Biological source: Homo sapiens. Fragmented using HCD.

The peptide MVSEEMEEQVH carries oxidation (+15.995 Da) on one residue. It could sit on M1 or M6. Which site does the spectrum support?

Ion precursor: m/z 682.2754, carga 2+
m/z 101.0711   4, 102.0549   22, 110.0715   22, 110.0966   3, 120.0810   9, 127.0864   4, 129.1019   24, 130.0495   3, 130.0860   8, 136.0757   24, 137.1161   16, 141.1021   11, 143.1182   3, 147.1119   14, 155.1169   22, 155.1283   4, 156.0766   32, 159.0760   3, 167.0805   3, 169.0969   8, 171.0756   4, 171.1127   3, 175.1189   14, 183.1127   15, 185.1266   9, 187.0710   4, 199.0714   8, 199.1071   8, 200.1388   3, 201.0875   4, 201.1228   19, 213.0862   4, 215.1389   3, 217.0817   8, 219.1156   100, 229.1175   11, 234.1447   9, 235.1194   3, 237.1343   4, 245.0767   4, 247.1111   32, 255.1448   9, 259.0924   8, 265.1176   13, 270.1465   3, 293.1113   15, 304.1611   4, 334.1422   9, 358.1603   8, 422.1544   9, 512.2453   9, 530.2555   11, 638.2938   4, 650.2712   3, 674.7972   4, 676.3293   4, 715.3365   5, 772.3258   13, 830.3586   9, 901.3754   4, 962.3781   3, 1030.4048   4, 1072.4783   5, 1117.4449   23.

What is seen for b2 at 247.1111, y6 at 772.3258 and y9 at 1117.4449 fits M1 and does not fit M6. M[+15.9949]VSEEMEEQVH, with M1 as the site.

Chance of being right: 99%
Peaks accounted for: a2 219.1156 | b2 247.1111 | y1 156.0766 | y9 1117.4449 | immonium H 110.0715 | immonium E 102.0549 | b2-CH4SO 183.1127 | y6 772.3258 | b3 334.1422 | y4 512.2453 | y2 255.1448 | y7 901.3754 | y8 1030.4048 | y2-H2O 237.1343 | immonium Q 101.0711 | b3-CH4SO 270.1465